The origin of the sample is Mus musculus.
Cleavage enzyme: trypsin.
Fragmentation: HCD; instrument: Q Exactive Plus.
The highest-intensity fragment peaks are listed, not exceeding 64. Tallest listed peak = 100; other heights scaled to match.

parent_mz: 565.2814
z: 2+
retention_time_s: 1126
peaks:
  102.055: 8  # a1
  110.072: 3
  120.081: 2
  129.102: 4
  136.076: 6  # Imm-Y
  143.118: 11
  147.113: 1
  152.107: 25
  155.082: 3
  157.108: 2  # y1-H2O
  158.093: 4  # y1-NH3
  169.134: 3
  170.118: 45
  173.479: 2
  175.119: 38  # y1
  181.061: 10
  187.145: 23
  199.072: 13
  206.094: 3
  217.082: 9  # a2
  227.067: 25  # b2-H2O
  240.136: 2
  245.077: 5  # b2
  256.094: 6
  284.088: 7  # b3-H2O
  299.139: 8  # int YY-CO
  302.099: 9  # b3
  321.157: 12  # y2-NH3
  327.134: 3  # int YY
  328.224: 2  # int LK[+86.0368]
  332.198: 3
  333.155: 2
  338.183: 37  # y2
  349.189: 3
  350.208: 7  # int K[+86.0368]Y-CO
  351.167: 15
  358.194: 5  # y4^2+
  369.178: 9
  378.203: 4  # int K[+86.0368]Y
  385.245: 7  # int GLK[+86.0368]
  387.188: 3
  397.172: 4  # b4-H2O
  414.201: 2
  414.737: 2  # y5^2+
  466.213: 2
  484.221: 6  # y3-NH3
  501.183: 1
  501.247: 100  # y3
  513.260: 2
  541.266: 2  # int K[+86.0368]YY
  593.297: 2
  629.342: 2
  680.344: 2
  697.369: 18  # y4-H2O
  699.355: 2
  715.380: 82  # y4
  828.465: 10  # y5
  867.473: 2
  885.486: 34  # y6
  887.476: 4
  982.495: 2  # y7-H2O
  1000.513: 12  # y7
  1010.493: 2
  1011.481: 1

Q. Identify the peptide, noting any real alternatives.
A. {"EDGLK[+86.0368]YYR": "90%"}